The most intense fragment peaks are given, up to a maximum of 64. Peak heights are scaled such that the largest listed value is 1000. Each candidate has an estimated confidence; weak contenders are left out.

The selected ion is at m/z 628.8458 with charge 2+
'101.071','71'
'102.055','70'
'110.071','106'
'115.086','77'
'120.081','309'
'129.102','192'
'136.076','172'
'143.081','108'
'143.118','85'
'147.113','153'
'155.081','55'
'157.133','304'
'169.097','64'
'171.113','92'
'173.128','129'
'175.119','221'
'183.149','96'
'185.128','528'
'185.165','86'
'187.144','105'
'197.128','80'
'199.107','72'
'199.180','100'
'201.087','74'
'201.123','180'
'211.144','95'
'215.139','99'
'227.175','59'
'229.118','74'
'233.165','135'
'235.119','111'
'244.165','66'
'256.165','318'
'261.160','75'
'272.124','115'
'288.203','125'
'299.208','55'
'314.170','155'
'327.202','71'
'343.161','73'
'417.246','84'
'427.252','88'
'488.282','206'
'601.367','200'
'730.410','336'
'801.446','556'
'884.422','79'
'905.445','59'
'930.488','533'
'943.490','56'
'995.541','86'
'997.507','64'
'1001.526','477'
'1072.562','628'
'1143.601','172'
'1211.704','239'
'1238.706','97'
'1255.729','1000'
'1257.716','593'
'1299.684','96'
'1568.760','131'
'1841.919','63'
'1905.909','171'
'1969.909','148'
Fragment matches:
| m/z | ion |
|---|---|
| 175.119 | y1 |
| 288.203 | y2 |
| 417.246 | y3 |
| 488.282 | y4 |
| 601.367 | y5 |
| 730.410 | y6 |
| 801.446 | y7 |
| 930.488 | y8 |
| 1001.526 | y9 |
| 1072.562 | y10 |
| 1143.601 | y11 |
| 185.128 | b2 |
| 256.165 | b3 |
| 327.202 | b4 |
| 157.133 | a2 |
| 299.208 | a4 |
| 115.086 | int(AA-CO) |
| 143.081 | int(AA) |
| 201.087 | int(AE) |
| 272.124 | int(AAE) |
| 314.170 | int(AEI) |
| 343.161 | int(AAAE) |
| 427.252 | int(IAEL) |
| 102.055 | E immonium |
Proposed peptides:
1. LAAAEAEIAELR, 0.99
Chemical formula: C54H93N15O19; Error: -0.1 ppm; Explained intensity: 49%; Backbone bonds with an ion: 11 of 11; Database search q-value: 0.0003; Precursor neutral mass: 1255.677 Da

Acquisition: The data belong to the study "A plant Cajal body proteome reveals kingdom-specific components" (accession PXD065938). The sample was obtained from Nicotiana benthamiana. Recorded for this sample: material: leaf nuclear fractions and isolated Cajal bodies; extract: fluorescence-activated sorted nuclei and particles, crosslink reversed; method: label-free, Orbitrap Exploris 480, top20 HCD; pooled peak list. Digestion: trypsin. Processing: isotope clusters collapsed and converted to charge 1; other peaks left as measured.